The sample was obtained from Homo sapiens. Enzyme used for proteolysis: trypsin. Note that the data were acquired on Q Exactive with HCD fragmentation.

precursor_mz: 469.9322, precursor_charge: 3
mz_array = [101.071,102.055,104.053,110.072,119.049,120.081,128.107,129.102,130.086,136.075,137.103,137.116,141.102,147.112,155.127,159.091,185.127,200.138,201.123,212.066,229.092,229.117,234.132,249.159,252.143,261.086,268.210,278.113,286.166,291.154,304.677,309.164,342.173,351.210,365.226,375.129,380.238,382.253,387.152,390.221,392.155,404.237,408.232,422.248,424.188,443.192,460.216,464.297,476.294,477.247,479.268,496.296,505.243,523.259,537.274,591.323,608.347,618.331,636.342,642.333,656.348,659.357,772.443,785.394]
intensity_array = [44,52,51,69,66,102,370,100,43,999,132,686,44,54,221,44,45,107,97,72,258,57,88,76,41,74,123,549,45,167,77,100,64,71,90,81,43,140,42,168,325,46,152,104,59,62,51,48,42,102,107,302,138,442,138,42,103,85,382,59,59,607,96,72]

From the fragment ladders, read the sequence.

Precursor m/z = 469.9322, charge = 3+, neutral mass = 1406.775 Da.

y ladder, read from the C-terminal end, beginning with water plus a proton (19.018):
y1 155.127: +136.109 = K(+8.01)
y2 268.210: +113.083 = L/I
y3 382.253: +114.043 = N
y4 496.296: +114.043 = N
y5 659.357: +163.061 = Y
y6 772.443: +113.086 = L/I
How far from the last y ion to MH+? 635.34 = a gap, left open

For the b series, read from the N-terminus and start from a proton (1.007):
b? 309.164: +308.157 = a gap, left open
b? 408.232: +99.068 = V
b? 523.259: +115.027 = D
b? 636.342: +113.083 = L/I

That gives [308.157 Da]VDLLYNNLK[Label:13C(6)15N(2)]; these steps do not settle the rest. L stands for leucine or isoleucine, which have the same mass.

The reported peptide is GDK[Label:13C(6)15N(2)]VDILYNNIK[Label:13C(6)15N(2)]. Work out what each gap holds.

Gap 308.157 -> GDK[Label:13C(6)15N(2)] (308.158)
Whole peptide: calculated 1406.774 Da, measured 1406.775.

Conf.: confident, 99%
Peak identities: Y immonium at 136.075; y1-H2O at 137.116; y5 at 659.357; internal YN at 278.113; b5 at 523.259; b6 at 636.342; internal YNN at 392.155; y4 at 496.296; internal NN at 229.092; y1 at 155.127; b4-H2O at 390.221; b3-H2O at 291.154; b4 at 408.232; y3 at 382.253; b5-H2O at 505.243; y2 at 268.210; y4-NH3 at 479.268; a6 at 608.347; b3 at 309.164; internal DI-CO at 201.123; y6 at 772.443; y3-NH3 at 365.226; b6-H2O at 618.331; internal DK[Label:13C(6)15N(2)]V at 351.210; internal NNI at 342.173; y5-NH3 at 642.333; internal DI at 229.117; internal K[Label:13C(6)15N(2)]VDI at 464.297; a4 at 380.238; internal DK[Label:13C(6)15N(2)] at 252.143